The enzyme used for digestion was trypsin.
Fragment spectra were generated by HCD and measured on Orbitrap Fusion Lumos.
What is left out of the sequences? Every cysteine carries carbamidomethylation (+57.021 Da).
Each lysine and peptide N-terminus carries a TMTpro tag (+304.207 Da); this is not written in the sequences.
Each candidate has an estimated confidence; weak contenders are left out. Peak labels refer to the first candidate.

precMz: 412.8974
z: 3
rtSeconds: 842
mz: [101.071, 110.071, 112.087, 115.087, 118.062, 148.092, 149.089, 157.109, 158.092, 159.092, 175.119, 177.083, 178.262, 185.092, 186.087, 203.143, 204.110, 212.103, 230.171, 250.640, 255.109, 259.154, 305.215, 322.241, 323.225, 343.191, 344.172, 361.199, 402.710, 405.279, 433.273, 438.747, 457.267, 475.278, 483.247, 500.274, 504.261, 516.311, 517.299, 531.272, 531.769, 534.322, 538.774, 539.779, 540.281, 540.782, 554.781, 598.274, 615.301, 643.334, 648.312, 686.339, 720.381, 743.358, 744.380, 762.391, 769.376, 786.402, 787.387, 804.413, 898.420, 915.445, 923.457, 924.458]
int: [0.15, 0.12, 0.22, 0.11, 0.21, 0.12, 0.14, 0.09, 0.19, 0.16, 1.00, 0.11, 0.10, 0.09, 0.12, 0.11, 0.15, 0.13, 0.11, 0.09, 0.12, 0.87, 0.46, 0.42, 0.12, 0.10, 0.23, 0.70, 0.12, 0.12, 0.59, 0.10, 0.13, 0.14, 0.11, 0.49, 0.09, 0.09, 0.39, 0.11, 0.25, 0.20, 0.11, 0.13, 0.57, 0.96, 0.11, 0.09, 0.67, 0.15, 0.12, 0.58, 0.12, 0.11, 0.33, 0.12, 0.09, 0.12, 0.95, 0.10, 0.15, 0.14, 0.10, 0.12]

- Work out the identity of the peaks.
  y1: 175.119
y2: 361.199
y3: 517.299
y3²⁺: 259.154
y6: 804.413
y6²⁺: 402.710
b1: 433.273
b2: 534.322
b4: 720.381
b5²⁺: 438.747
y1-H2O: 157.109
y1-NH3: 158.092
y2-H2O: 343.191
y2-NH3: 344.172
y3-NH3: 500.274
y3-NH3²⁺: 250.640
y4-NH3: 615.301
y5-NH3: 686.339
y6-H2O: 786.402
y6-NH3: 787.387
b2-H2O: 516.311
a1: 405.279
Imm-Q: 101.071
Imm-R-NH3: 112.087
Imm-W: 159.092
tag ion: 305.215

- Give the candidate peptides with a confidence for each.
  1. QTADRWR | secure, 99%

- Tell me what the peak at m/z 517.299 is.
  At m/z 517.299: y3, corresponding to the last 3 residues (RWR), charge 1+.

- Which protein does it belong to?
  Heat shock protein beta-1 (Hspb1, P14602), residues 94 to 100.